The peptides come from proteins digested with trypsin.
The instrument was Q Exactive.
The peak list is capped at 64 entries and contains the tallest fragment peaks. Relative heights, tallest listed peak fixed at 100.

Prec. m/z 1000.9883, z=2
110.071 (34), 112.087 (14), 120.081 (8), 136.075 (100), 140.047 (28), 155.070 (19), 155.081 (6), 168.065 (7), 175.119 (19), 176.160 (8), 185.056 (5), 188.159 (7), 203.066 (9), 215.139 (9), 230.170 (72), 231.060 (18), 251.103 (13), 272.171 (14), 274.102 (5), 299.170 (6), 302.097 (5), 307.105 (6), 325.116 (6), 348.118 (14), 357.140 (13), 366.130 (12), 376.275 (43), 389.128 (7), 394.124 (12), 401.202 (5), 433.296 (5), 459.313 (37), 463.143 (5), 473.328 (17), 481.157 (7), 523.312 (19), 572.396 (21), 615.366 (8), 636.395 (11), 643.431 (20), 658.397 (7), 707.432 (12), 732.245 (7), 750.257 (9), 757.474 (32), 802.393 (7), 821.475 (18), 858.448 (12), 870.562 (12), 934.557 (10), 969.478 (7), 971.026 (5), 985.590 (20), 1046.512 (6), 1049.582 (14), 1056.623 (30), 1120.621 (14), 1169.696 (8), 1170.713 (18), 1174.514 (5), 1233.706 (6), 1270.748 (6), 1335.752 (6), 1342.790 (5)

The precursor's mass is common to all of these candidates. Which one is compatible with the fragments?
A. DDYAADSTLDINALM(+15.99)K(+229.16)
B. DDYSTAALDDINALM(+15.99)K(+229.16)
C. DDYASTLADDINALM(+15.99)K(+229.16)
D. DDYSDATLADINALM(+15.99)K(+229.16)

DDYSDATLADINALM(+15.99)K(+229.16) (D).

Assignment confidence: near certain
Ions assigned: 136.08 is Y immonium, 203.07 is a2, 230.17 is cleaved tag, 231.06 is b2, 274.10 is SDA internal, 299.17 is INA internal, 366.13 is a3, 376.28 is y1, 394.12 is b3, 401.20 is DATL internal, 459.31 is y2-CH4SO, 463.14 is b4-H2O, 481.16 is b4, 523.31 is y2, 572.40 is y3-CH4SO, 636.40 is y3, 643.43 is y4-CH4SO, 707.43 is y4, 750.26 is b7-H2O, 757.47 is y5-CH4SO, 821.48 is y5, 870.56 is y6-CH4SO, 934.56 is y6, 985.59 is y7-CH4SO, 1049.58 is y7, 1056.62 is y8-CH4SO, 1120.62 is y8, 1233.71 is y9, 1270.75 is y10-CH4SO